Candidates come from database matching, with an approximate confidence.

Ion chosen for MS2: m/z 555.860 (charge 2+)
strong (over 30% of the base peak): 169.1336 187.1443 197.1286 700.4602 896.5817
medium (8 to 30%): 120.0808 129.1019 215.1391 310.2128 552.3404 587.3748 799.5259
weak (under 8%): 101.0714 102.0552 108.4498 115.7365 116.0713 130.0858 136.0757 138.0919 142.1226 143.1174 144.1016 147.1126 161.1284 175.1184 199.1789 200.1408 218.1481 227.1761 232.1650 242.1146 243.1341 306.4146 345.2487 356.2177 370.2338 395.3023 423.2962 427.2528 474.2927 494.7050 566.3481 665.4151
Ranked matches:
  TIPVILE(me)IAK (speculative, 30%)
  TIPVILEIAK(me) (speculative, 15%)
  something unlisted (tentative, 55%)
Interpreted peaks (first sequence):
129.1019: y1-18
130.0858: y1-17
147.1126: y1
187.1443: a2
197.1286: b2-18
199.1789: internal-IL-28
200.1408: y2-18
215.1391: b2
218.1481: y2
227.1761: internal-IL
310.2128: internal-IPV
370.2338: internal-ILE(me)
423.2962: internal-IPVI
474.2927: y4
587.3748: y5
700.4602: y6
799.5259: y7
896.5817: y8

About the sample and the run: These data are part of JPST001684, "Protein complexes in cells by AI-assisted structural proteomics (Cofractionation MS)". Sample origin: Bacillus subtilis subsp. subtilis str. 168. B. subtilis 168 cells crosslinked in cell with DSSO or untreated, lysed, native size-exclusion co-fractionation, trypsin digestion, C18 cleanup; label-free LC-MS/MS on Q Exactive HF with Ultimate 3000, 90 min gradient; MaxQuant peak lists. The sample: strain: 168. Digestion enzyme: trypsin.